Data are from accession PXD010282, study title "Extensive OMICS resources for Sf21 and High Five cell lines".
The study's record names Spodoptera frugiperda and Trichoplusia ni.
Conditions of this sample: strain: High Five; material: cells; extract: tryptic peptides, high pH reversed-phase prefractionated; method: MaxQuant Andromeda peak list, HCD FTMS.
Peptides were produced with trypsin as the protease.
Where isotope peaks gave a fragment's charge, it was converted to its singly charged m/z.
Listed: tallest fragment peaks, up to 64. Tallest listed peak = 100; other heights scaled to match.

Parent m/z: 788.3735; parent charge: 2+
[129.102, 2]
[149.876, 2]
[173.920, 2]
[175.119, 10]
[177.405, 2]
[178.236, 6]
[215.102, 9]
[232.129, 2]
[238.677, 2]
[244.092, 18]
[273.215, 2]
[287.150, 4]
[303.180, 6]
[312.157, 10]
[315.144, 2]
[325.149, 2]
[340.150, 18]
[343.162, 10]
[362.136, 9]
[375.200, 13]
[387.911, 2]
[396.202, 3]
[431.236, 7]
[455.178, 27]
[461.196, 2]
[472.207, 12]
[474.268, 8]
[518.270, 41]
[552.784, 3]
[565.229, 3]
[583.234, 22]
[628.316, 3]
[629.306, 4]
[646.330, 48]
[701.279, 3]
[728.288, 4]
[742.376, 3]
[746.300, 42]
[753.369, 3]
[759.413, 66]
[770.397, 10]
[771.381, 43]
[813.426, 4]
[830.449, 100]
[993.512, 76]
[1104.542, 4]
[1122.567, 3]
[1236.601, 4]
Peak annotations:
y7 830.449
y8 993.512
y6 759.413
y5 646.330
b6 746.300
y4 518.270
b4 455.178
b5 583.234
internal-DQ 244.092
b3 340.150
internal-EVDQ 472.207
a3 312.157
y1 175.119
internal-VDQ 343.162
internal-VD 215.102
y3 431.236
y2 303.180
b6-H2O 728.288
y10 1236.601
y9-NH3 1104.542
y5-NH3 629.306
y7-NH3 813.426
b5-H2O 565.229
y5-H2O 628.316
Possible identities: {"[Gln->pyro-Glu]-QEVDQYALQSQQR": "99%"}
Molecular formula: C66H102N20O25; Precursor mass error: -0.0 ppm; Bonds covered: 10 of 12; Protein's organism: Trichoplusia ni